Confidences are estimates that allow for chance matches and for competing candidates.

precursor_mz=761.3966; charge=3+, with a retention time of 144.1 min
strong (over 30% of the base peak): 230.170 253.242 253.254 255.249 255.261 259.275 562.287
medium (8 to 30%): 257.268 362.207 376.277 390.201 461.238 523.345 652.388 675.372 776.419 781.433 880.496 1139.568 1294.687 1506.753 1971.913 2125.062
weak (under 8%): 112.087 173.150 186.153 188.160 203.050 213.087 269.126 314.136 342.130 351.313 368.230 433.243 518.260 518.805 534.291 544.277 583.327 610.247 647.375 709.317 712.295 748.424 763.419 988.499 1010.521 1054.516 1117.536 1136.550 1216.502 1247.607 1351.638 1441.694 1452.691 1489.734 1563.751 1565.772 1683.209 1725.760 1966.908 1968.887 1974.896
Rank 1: (tmt)-C(cam)ATITPDEERVEEFK(tmt)
Match confidence: 99%
Cleavages seen: 13 of 14; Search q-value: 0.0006; Observed mass: 2281.168 Da; Residues whose order the peaks leave open: P6-D7
What each peak is: 112.09 [imm(R-NH3)], 230.17 [tag ion], 314.14 [internal-TPD], 342.13 [internal-PDE], 362.21 [a1+], 376.28 [y1+], 390.20 [b1+], 433.24 [a2+], 461.24 [b2+], 518.81 [y6++], 523.35 [y2+], 534.29 [a3+], 544.28 [b3-H2O+], 562.29 [b3+], 583.33 [y7++], 647.38 [a4+], 652.39 [y3+], 675.37 [b4+], 748.42 [a5+], 763.42 [y4-H2O+], 776.42 [b5+], 781.43 [y4+], 880.50 [y5+], 988.50 [b7+], 1117.54 [b8+], 1294.69 [y8+], 1489.73 [y10-NH3+]

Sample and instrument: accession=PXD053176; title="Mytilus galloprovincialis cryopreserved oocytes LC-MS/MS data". The sample analysed here came from Mytilus galloprovincialis. Sample conditions: material: oocytes; multiplexed conditions: seawater control, DMSO 1.5 M, ethylene glycol 1.5 M, each cryoprotectant with flash freezing or monitored slow freezing; fraction: 2. Peptides were produced with trypsin as the protease. The experiment used LTQ Orbitrap Elite as its mass spectrometer.